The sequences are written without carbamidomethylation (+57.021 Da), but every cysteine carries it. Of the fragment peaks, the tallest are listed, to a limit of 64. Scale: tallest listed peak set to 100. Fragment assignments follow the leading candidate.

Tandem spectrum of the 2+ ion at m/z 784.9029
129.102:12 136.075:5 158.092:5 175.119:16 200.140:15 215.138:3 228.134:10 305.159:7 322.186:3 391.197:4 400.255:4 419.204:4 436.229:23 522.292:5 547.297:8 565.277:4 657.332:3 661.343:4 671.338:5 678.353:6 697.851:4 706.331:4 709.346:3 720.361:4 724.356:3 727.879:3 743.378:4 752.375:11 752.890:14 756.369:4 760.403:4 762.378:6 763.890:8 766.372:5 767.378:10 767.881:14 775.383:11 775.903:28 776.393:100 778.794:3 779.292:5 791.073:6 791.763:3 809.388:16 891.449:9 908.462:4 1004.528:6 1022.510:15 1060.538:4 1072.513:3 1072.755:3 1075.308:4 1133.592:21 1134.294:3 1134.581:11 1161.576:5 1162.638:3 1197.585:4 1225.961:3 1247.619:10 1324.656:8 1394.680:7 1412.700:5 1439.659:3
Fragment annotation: y1 +R = 175.119, y2 +F = 322.186, y3 +N = 436.229, y4 +E = 565.277, y5 +L = 678.353, y6 +M = 809.388, y7 +V = 908.462, y8 +N = 1022.510, y10²⁺ +YR = 671.338, y11²⁺ +L = 727.879, b2 +NL = 228.134, b3 +Y = 391.197, b4 +R = 547.297, b5 +N = 661.343, b6 +V = 760.403, b7 +M = 891.449, b8 +L = 1004.528, b9 +E = 1133.592, b10 +N = 1247.619, b11 +F = 1394.680, b11²⁺ = 697.851, y1-NH3 = 158.092, y2-NH3 = 305.159, y3-NH3 = 419.204, y9-NH3 = 1161.576, y10-NH3 = 1324.656, b6-NH3 = 743.378, a2 = 200.140, parent-H2O²⁺ = 775.903, parent-NH3²⁺ = 776.393, Y immonium = 136.075
Best candidate: NLYRNVMLENFR (very high)
Modified residues: none
Bonds covered: 11 of 11
Order not shown by the fragments: none

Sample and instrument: Sample conditions: run type: standard. Fragmentation: HCD. No biological sample was used; the peptides were synthesised.